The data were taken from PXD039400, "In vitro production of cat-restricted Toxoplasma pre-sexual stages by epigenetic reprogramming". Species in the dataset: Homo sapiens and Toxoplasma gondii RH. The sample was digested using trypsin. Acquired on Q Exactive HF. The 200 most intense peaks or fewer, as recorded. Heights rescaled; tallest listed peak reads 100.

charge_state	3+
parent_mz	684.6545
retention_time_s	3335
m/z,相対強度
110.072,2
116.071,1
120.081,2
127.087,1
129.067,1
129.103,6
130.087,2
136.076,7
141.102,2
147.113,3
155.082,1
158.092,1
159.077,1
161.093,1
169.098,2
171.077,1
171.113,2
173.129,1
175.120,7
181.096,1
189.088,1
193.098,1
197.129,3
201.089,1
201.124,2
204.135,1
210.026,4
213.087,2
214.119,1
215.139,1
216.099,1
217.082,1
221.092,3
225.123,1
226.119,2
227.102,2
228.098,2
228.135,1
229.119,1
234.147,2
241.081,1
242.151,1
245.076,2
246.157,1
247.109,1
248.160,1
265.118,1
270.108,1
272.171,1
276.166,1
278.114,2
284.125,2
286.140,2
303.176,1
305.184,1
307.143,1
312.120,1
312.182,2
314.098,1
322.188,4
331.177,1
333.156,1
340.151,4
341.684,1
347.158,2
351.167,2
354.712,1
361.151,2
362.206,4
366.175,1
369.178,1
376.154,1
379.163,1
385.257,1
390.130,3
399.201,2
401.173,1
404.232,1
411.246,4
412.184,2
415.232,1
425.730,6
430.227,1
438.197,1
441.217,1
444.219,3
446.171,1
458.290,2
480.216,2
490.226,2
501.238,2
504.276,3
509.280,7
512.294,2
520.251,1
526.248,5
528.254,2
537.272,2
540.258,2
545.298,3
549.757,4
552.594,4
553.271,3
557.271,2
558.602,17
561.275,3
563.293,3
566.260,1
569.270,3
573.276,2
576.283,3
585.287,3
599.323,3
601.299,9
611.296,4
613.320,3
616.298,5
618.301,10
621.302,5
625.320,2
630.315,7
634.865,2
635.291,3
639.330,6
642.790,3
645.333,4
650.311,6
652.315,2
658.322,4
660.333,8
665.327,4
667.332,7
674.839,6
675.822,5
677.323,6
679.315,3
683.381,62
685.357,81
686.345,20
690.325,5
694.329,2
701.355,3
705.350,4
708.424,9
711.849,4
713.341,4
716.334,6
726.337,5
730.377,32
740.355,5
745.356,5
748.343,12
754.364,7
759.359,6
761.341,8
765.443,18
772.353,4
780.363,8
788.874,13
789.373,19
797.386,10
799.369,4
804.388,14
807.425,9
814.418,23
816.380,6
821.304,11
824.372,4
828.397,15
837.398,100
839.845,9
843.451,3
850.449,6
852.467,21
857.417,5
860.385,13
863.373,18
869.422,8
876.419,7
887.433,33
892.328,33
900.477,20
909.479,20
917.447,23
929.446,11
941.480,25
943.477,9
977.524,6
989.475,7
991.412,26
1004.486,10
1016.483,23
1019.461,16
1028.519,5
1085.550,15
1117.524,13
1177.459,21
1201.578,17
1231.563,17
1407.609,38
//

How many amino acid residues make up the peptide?
19 residues long.

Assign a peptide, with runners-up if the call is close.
{"YGGTPPTFNTSDQSSHSLR": 0.99}

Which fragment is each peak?
- y15^2+, 837.398
- y7, 814.418
- y9, 1016.483
- y6, 686.345
- y14^2+ isotope, 789.373
- y11, 1231.563
- b10-NH3, 1019.461
- y15-H2O^2+, 828.397
- y10, 1117.524
- y14^2+, 788.874
- y8, 929.446
- y7-NH3, 797.386
- y14-NH3^2+, 780.363
- y1, 175.120
- imm(Y), 136.076
- y13^2+, 740.355
- y11^2+, 616.298
- internal-PPTFNT, 658.322
- y17^3+, 611.296
- y5, 599.323
- b2, 221.092
- b3, 278.114
- internal-PPTFN, 557.271
- y4, 512.294
- imm(H), 110.072
- b6, 573.276
- b4-H2O, 361.151
- a4, 351.167
- imm(F), 120.081
- y7-NH3^2+, 399.201
- internal-GGT, 216.099
- b4, 379.163
- y1-NH3, 158.092
- a2, 193.098